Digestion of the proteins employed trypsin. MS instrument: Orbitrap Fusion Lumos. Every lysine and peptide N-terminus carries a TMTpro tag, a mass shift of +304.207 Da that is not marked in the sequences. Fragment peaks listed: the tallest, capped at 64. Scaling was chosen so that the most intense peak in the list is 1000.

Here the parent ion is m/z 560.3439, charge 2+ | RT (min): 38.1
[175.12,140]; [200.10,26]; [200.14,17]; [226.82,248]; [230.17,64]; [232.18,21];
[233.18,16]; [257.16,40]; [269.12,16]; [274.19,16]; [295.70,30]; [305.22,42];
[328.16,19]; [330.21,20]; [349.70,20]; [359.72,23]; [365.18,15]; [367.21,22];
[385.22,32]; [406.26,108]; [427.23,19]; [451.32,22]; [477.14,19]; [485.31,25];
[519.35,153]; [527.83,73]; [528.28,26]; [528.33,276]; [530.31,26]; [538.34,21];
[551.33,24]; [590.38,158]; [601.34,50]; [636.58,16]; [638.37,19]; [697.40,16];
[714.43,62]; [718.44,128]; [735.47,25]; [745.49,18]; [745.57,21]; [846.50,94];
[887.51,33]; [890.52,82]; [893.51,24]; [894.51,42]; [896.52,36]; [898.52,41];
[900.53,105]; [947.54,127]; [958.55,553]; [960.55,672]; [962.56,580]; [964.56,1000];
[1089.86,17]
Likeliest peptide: TIAQQVR 0.99
Modified residues: only the fixed ones | Elemental formula: C42[13C]7H87N13[15N]2O14 | Precursor error: +0.0 ppm | Bond coverage: 6 of 6 | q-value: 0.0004 | Measured neutral mass: 1118.673 Da
Ions assigned: [(590.38, "b3"), (519.35, "b2"), (175.12, "y1"), (718.44, "b4"), (406.26, "b1"), (846.50, "b5"), (714.43, "y6"), (601.34, "y5"), (305.22, "cleaved tag"), (257.16, "y2-NH3"), (385.22, "y3-NH3"), (530.31, "y4"), (697.40, "y6-NH3"), (274.19, "y2")]